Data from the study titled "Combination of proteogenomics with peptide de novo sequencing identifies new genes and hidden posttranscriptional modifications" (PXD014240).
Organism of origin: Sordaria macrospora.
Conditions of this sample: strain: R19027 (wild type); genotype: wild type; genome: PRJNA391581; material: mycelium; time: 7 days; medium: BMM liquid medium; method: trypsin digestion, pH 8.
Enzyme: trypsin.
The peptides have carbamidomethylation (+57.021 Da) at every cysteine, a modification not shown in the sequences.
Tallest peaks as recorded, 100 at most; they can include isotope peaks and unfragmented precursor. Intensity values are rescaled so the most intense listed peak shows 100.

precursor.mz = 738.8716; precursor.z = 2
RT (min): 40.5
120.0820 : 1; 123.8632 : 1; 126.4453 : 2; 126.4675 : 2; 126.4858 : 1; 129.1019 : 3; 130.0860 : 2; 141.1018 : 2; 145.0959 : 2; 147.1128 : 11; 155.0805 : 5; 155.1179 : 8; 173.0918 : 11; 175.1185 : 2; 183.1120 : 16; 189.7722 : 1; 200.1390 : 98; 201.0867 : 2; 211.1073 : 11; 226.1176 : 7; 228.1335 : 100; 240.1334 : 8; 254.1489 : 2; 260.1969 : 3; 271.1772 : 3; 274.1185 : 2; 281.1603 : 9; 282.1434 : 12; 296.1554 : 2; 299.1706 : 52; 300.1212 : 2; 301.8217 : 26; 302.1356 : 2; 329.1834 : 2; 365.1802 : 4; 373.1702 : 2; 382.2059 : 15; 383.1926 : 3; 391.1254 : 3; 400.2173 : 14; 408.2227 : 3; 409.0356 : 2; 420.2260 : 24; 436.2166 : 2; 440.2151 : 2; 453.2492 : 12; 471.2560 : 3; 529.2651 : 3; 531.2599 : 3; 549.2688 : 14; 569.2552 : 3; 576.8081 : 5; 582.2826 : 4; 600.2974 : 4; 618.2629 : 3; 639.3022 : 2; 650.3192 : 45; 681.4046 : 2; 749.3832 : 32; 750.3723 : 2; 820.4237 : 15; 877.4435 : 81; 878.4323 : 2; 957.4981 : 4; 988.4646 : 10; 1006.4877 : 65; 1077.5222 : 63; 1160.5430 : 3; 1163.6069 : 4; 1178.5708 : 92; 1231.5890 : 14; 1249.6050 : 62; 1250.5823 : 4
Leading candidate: NLATAEGAVTECIK - very strong
PTMs: only the fixed ones
Calculated monoisotopic mass: 1475.7290 Da
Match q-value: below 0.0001
Protein's organism: Sordaria macrospora
Neutral mass: 1475.729 Da
Explained peaks:
m/z 129.1019: y1-H2O
m/z 130.0860: y1-NH3
m/z 145.0959: internal-AT-CO
m/z 147.1128: y1
m/z 155.0805: internal-AT-H2O
m/z 173.0918: internal-AT
m/z 200.1390: a2
m/z 201.0867: internal-AE
m/z 211.1073: b2-NH3
m/z 228.1335: b2
m/z 260.1969: y2
m/z 271.1772: a3
m/z 281.1603: b3-H2O
m/z 282.1434: b3-NH3
m/z 299.1706: b3
m/z 302.1356: internal-TAE
m/z 329.1834: internal-GAVT
m/z 373.1702: internal-ATAE
m/z 382.2059: b4-H2O
m/z 383.1926: b4-NH3
m/z 391.1254: internal-TEC
m/z 400.2173: b4
m/z 420.2260: y3
m/z 453.2492: b5-H2O
m/z 471.2560: b5
m/z 531.2599: y4-H2O
m/z 549.2688: y4
m/z 582.2826: b6-H2O
m/z 600.2974: b6
m/z 639.3022: b7-H2O
m/z 650.3192: y5
m/z 749.3832: y6
m/z 820.4237: y7
m/z 877.4435: y8
m/z 988.4646: y9-H2O
m/z 1006.4877: y9
m/z 1077.5222: y10
m/z 1178.5708: y11
m/z 1231.5890: y12-H2O
m/z 1249.6050: y12